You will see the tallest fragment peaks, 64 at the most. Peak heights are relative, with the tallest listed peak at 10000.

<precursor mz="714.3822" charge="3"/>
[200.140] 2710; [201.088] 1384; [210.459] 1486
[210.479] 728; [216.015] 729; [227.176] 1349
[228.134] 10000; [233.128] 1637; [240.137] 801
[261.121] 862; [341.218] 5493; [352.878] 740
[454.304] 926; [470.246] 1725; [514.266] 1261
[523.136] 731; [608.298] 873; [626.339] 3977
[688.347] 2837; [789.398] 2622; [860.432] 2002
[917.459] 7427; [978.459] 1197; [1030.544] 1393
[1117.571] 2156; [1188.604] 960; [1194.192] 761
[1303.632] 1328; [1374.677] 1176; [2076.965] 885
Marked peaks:
mz,ion
470.246,y4
626.339,y6
789.398,y7
860.432,y8
917.459,y9
1030.544,y10
1117.571,y11
1188.604,y12
1303.632,y13
1374.677,y14
228.134,b2
341.218,b3
454.304,b4
200.140,a2
201.088,int(AE)
227.176,int(LL)
Possible sequences: {"INLLLAEADASLGAYGVASHR": "99%"}
PTMs: none
Theoretical neutral mass: 2140.1277 Da
Share of listed intensity explained: 75%
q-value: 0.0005
Source protein: N-acetyl-gamma-glutamyl-phosphate reductase (argC, B1XIA1)
Observed mass: 2140.125 Da

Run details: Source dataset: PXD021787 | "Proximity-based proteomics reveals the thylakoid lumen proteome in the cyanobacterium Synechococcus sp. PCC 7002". The study's record names Synechococcus sp. and Picosynechococcus sp. PCC 7002. Recorded for this sample: strain: PCC 7002; material: cells; medium: A+ medium, 37 °C, continuous light; treatment: biotin-phenol 2.5 mM 30 min then H2O2 10 mM 1 min (APEX2 labelling); extract: streptavidin enrichment of biotinylated proteins, on-bead trypsin digest. The enzyme used for digestion was trypsin. Acquired on Q Exactive HF-X. Note that fragments of known charge are reported as if singly charged.